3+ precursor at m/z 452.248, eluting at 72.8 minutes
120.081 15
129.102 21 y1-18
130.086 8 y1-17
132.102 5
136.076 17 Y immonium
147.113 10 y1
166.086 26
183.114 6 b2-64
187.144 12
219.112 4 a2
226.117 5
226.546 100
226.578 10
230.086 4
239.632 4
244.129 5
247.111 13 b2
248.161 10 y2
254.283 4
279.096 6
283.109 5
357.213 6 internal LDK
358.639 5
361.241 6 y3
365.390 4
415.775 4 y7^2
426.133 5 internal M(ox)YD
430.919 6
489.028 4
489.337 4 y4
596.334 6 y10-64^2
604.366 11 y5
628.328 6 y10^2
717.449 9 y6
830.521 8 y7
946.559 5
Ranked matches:
1. VM(ox)YDILDKITK, tentative, 50%
2. VM(ox)YDLLDKITK, tentative, 50%

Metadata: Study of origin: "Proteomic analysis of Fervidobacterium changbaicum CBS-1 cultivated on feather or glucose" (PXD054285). Sample source (organism): Fervidobacterium changbaicum. Bead-beating protein extraction, short SDS-PAGE migration, single band excision, cysteine alkylation, trypsin digestion; Exploris 480 data-dependent acquisition, label-free spectral counting. Experimental condition: strain: CBS-1; genome: CP026721. Proteins were digested with trypsin. The spectra were recorded on Orbitrap Exploris 480.